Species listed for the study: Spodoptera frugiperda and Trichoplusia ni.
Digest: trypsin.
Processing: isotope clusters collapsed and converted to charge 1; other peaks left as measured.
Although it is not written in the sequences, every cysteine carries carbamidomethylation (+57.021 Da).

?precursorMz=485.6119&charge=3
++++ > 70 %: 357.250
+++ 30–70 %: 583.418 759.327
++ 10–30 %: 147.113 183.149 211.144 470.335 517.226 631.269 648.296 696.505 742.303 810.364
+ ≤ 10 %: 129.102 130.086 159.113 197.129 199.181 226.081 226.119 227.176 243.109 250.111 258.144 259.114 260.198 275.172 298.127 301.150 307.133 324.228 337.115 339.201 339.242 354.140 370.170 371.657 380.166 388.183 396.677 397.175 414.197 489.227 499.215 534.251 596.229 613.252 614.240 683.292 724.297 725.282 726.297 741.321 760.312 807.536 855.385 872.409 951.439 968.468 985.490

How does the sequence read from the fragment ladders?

Neutral mass 1453.814 Da (precursor m/z 485.6119, 3+).

y ladder, starting at 19.018 for water plus a proton, read from the C-terminus:
y1 147.113: +128.095 = K
y2 260.198: +113.085 = L/I
y3 357.250: +97.052 = P
y4 470.335: +113.085 = L/I
y5 583.418: +113.083 = L/I
y6 696.505: +113.087 = L/I
How far from the last y ion to MH+? 758.32 = an unassigned stretch

b series read N-terminus first; origin at a proton (1.007):
b 301.150: +300.143 = an unassigned stretch
b 388.183: +87.033 = S
b 517.226: +129.043 = E
b 631.269: +114.043 = N
b 759.327: +128.058 = Q
b 872.409: +113.082 = L/I
b 985.490: +113.081 = L/I

Result: [gap 300.143]SENQLLLPLK, incomplete where a mass is shown. L = Leu or Ile.

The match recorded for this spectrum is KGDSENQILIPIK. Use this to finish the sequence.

300.143 Da is KGD, whose residues add up to 300.143.
Whole peptide: calculated 1453.814 Da, measured 1453.814.

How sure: 99%
Marked peaks: 357.250 is y3, 583.418 is y5, 759.327 is b7, 470.335 is y4, 631.269 is b6, 742.303 is b7-NH3, 696.505 is y6, 183.149 is IP-CO internal, 517.226 is b5, 211.144 is IP internal, 147.113 is y1, 614.240 is b6-NH3, 872.409 is b8, 388.183 is b4, 199.181 is IL-CO internal, 129.102 is y1-H2O, 227.176 is IL internal, 499.215 is b5-H2O, 380.166 is b7^2+, 260.198 is y2, 130.086 is y1-NH3, 370.170 is b4-H2O, 301.150 is b3, 855.385 is b8-NH3, 741.321 is b7-H2O, 324.228 is LIP internal, 807.536 is y7-NH3, 371.657 is b7-NH3^2+, 985.490 is b9, 968.468 is b9-NH3, 250.111 is b5-H2O^2+, 259.114 is b5^2+, 489.227 is a5, 339.242 is y3-H2O, 307.133 is b6-H2O^2+, 243.109 is NQ internal, 613.252 is b6-H2O